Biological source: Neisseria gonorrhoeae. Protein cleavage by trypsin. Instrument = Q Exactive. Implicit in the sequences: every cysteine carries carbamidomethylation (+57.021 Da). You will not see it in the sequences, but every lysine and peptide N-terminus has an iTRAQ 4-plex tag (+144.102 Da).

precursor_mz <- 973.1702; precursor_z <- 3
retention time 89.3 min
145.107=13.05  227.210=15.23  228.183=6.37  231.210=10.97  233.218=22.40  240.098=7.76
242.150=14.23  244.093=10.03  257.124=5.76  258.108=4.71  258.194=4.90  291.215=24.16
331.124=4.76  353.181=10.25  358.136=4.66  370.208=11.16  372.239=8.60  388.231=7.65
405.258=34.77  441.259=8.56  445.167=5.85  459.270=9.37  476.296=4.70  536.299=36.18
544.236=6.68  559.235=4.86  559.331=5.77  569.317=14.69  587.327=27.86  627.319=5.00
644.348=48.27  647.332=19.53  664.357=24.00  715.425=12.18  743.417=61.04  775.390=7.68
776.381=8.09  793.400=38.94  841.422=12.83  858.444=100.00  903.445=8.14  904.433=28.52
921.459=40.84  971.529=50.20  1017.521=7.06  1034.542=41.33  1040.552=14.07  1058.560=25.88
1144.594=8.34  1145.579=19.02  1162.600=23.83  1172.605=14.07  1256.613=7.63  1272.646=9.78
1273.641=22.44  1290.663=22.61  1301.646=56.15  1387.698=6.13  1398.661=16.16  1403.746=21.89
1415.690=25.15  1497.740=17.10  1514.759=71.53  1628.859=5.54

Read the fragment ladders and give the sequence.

The precursor's neutral mass is 2916.489 Da, given m/z 973.1702 and charge 3+.

Series: y; read from: C-terminus; start: water plus a proton (19.018):
y1 291.215: +272.197 = K(+144.10)
y2 405.258: +114.043 = N
y3 536.299: +131.041 = M
y4 664.357: +128.058 = Q
y5 793.400: +129.043 = E
y6 921.459: +128.059 = Q
y7 1034.542: +113.083 = L/I
y8 1162.600: +128.058 = Q
y9 1290.663: +128.063 = Q
y10 1403.746: +113.083 = L/I
The last y ion falls 1513.75 short of MH+, which corresponds to residues not identified by this step

Beginning at a proton (1.007), read the b ions from the N-terminus:
b1 258.194: +257.187 = L/I with the terminal +144.10
b2 372.239: +114.045 = N
b3 459.270: +87.031 = S
b4 587.327: +128.057 = Q
b5 644.348: +57.021 = G
b6 743.417: +99.069 = V
b7 858.444: +115.027 = D
b8 971.529: +113.085 = L/I
b9 1058.560: +87.031 = S
b10 1172.605: +114.045 = N
b11 1301.646: +129.041 = E
b12 1415.690: +114.044 = N
b13 1514.759: +99.069 = V

LNSQGVDLSNENVLQQLQEQMNK is the matched peptide, and its calculated mass is 2916.485 Da. The steps do not tell L from I, so the letters chosen there are not shown by the ladders.

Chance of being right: 99%
Ions assigned:
int. QE-H2O 240.098
int. LQ 242.150
int. NE 244.093
int. QQ 257.124
int. QE 258.108
b(1) 258.194
y(1) 291.215
int. SNE 331.124
int. NEN 358.136
int. LQQ 370.208
b(2) 372.239
y(2)-NH3 388.231
y(2) 405.258
b(3)-H2O 441.259
int. SNEN 445.167
b(3) 459.270
y(3) 536.299
a(4) 559.331
b(4)-H2O 569.317
b(4) 587.327
b(5)-NH3 627.319
b(5) 644.348
y(4)-NH3 647.332
y(4) 664.357
a(6) 715.425
b(6) 743.417
y(5)-H2O 775.390
y(5)-NH3 776.381
y(5) 793.400
b(7)-NH3 841.422
b(7) 858.444
y(6)-H2O 903.445
y(6)-NH3 904.433
y(6) 921.459
b(8) 971.529
y(7)-NH3 1017.521
y(7) 1034.542
b(9)-H2O 1040.552
b(9) 1058.560
y(8)-H2O 1144.594
y(8)-NH3 1145.579
y(8) 1162.600
b(10) 1172.605
y(9)-H2O 1272.646
y(21)²⁺ 1273.641
y(9) 1290.663
b(11) 1301.646
a(12) 1387.698
b(12)-NH3 1398.661
y(10) 1403.746
b(12) 1415.690
b(13)-NH3 1497.740
b(13) 1514.759